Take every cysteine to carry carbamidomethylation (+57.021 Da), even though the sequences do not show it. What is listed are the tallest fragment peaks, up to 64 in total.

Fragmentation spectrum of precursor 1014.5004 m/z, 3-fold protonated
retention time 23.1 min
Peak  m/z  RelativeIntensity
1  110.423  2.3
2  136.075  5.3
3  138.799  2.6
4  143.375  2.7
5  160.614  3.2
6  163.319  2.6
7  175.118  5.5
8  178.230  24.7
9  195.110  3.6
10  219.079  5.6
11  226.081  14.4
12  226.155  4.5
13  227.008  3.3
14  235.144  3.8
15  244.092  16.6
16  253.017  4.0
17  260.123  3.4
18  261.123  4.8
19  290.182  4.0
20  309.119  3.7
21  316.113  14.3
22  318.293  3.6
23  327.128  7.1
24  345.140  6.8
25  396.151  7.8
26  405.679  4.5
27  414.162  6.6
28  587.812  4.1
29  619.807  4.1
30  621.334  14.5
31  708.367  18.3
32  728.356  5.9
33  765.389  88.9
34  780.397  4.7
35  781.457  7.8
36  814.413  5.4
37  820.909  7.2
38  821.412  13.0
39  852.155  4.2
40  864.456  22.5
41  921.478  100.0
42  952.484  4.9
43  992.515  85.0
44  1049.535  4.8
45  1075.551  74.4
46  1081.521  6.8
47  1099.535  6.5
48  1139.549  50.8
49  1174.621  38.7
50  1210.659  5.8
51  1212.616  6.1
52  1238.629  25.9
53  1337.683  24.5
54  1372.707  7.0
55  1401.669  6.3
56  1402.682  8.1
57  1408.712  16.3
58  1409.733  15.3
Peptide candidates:
1) ENTSPKANKEILDEAYVM(ox)AGVGSPYVSR: near certain
PTMs: oxidation on M18; Calculated mass: 3040.4812 Da; Intensity explained: 81%; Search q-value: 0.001; From protein: Receptor tyrosine-protein kinase erbB-2 (ERBB2, P04626); Location: 757-784
Explained peaks:
ion	m/z
y1	175.12
y5	621.33
y6	708.37
y7	765.39
y8	864.46
y9	921.48
y10	992.52
y11	1139.55
y12^2	619.81
y13	1401.67
b2	244.09
b3	345.14
b7	728.36
b10	1099.54
b11	1212.62
b15^2	820.91
y11-64	1075.55
y12-64	1174.62
y12-64^2	587.81
y13-64	1337.68
y14-64	1408.71
b2-18	226.08
b3-18	327.13
b4-18	414.16
b9-18	952.48
b10-18	1081.52
int M(ox)A	219.08
int PK	226.16
int PY	261.12
int DEA	316.11
imm Y	136.08
b15^2+i	821.41
y13+i	1402.68

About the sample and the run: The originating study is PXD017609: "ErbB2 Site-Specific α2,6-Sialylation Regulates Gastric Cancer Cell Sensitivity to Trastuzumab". Sample organism: Homo sapiens. Recorded for this sample: material: ErbB2 immunoprecipitate, gel band. Protease for the digest: trypsin. Fragmentation was carried out by HCD, with Orbitrap Fusion as the instrument.